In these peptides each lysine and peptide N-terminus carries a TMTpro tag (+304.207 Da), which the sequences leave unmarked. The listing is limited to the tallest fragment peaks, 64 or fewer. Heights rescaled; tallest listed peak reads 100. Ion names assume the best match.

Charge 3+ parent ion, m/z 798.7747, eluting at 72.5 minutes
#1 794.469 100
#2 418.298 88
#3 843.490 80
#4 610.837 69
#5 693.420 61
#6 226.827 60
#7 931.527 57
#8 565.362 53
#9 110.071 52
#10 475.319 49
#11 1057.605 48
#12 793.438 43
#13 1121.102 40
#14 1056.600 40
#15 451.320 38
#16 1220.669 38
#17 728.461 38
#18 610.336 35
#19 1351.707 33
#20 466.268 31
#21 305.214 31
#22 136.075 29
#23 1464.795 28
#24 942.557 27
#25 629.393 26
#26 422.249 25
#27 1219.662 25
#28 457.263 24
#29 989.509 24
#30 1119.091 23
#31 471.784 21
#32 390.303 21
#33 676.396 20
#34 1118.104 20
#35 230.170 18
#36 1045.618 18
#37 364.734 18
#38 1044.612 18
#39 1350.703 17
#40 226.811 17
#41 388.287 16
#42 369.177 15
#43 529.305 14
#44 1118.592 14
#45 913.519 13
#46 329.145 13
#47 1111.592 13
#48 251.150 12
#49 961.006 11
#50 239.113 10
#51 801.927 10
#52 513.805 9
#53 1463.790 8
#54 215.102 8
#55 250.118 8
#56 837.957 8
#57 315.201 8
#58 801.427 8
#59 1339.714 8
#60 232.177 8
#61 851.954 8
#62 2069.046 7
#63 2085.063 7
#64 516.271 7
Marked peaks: 451.320 is y_1+ +K | 565.362 is y_2+ +N | 693.420 is y_3+ +Q | 794.469 is y_4+ +T | 931.527 is y_5+ +H | 466.268 is y_5++ | 1044.612 is y_6+ +L | 418.298 is b_1+ +L | 475.319 is b_2+ +G | 629.393 is b_4+ +PG | 728.461 is b_5+ +V | 843.490 is b_6+ +D | 942.557 is b_7+ +V | 1056.600 is b_8+ +N | 1219.662 is b_9+ +Y | 1350.703 is b_10+ +M | 1463.790 is b_11+ +L | 676.396 is y_3-NH3+ | 913.519 is y_5-H2O+ | 457.263 is y_5-H2O++ | 513.805 is y_6-H2O++ | 390.303 is a_1+ | 215.102 is internal VD | 239.113 is internal HT | 251.150 is internal LH | 329.145 is internal DVN | 369.177 is internal PGVD | 110.071 is immonium H | 136.075 is immonium Y | 305.214 is whole tag | 1045.618 is y_6+ isotope | 1057.605 is b_8+ isotope
Assignment: LGPGVDVNYMLHTQNK [99%]
Modifications: only the fixed ones; Formula: C94[13C]14H174N24[15N]4O30S; Explained intensity: 62%; Cleavages seen: 14 of 15; Measured neutral mass: 2393.302 Da

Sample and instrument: Cleavage enzyme: trypsin. The instrument used was Orbitrap Fusion Lumos.